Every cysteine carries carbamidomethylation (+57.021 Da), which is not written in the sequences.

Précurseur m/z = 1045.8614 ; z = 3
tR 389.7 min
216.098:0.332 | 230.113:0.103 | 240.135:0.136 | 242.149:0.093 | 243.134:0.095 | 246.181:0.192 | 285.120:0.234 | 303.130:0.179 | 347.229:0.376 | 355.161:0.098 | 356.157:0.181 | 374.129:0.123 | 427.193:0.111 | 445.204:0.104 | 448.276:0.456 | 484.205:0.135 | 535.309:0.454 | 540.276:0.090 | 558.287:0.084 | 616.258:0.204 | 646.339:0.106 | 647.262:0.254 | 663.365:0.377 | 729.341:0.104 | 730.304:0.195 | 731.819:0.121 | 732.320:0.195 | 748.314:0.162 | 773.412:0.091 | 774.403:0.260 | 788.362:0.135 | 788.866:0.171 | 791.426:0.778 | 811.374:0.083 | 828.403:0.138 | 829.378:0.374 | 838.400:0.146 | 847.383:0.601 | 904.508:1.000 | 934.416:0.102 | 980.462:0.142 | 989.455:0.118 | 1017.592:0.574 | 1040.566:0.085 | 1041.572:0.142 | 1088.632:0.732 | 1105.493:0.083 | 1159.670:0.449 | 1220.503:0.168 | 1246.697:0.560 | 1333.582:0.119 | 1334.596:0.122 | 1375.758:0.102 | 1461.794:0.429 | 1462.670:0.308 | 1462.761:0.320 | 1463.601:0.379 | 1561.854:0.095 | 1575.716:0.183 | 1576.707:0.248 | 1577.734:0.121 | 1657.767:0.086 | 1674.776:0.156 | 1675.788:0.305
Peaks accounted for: 246.181 y2; 347.229 y3; 448.276 y4; 535.309 y5; 663.365 y6; 791.426 y7; 904.508 y8; 1017.592 y9; 1088.632 y10; 1159.670 y11; 1246.697 y12; 1461.794 y14; 240.135 b2; 355.161 b3; 484.205 b4; 647.262 b5; 748.314 b6; 847.383 b7; 934.416 b8; 1220.503 b11; 1333.582 b12; 731.819 b13++; 1575.716 b14; 788.362 b14++; 1674.776 b15; 646.339 y6-NH3; 773.412 y7-H2O; 774.403 y7-NH3; 730.304 b6-H2O; 829.378 b7-H2O; 1657.767 b15-NH3; 216.098 internal-SQ; 230.113 internal-SAA; 242.149 internal-LQ; 243.134 internal-IE; 285.120 internal-SQS-H2O; 303.130 internal-SQS; 374.129 internal-SGND; 445.204 internal-QQST; 732.320 b13++ isotope; 788.866 b14++ isotope; 1334.596 b12 isotope; 1576.707 b14 isotope; 1675.788 b15 isotope
Best hit: [Gln->pyro-Glu]-QKDEYTVSGNDIELVSQSAALLQQSTTVK
P(correct): 99%
Runners-up: -
Modifications: cyclisation to pyroglutamate on the N-terminus | Chemical formula: C134H219N35O51 | Monoisotopic mass: 3134.5619 Da | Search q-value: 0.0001 | Observed mass: 3134.562 Da

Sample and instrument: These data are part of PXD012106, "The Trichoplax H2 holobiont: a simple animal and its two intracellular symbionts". The specimen is from Trichoplax sp. H2. Experimental condition: material: whole animals. The digesting enzyme was trypsin. The peptide ions were fragmented by HCD; the mass spectrometer was Q Exactive.